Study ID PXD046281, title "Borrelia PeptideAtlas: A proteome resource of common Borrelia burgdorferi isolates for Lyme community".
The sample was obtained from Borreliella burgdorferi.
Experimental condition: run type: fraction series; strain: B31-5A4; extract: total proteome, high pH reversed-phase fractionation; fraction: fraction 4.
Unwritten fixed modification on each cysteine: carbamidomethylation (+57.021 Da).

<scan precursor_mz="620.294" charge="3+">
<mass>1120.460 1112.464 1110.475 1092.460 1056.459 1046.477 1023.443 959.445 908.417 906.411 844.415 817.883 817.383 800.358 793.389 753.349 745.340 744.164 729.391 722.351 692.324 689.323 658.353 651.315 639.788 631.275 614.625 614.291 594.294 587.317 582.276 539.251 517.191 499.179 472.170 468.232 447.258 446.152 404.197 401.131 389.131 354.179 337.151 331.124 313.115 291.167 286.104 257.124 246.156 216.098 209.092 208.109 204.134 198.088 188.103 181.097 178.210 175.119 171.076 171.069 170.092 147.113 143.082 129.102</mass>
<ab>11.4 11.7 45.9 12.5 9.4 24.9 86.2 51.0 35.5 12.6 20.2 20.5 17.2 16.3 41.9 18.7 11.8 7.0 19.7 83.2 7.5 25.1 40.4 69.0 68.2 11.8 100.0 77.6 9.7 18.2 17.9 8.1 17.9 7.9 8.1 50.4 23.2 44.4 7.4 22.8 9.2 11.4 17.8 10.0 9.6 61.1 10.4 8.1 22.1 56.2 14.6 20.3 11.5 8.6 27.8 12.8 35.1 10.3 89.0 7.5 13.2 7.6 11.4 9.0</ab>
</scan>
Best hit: QPQQVN(+0.98)NNSRETSEAR
ID confidence: 70%
Not ruled out: QPQQVNNN(+0.98)SRETSEAR (confidence 25%)
Observed mass: 1857.860 Da
Assigned peaks, assuming the first:
  614.625 parent-NH3+++
  614.291 parent-H2O+++
  639.788 y11++
  468.232 y8++
  188.103 y3++
  689.323 y12++
  246.156 y2
  817.883 y14++ M+1
  208.109 b2-H2O
  753.349 y13++
  582.276 y10++
  337.151 b3-NH3
  817.383 y14++
  209.092 b2-NH3
  906.411 b8-H2O
  631.275 y11-NH3++
  354.179 b3
  175.119 y1
  692.324 y6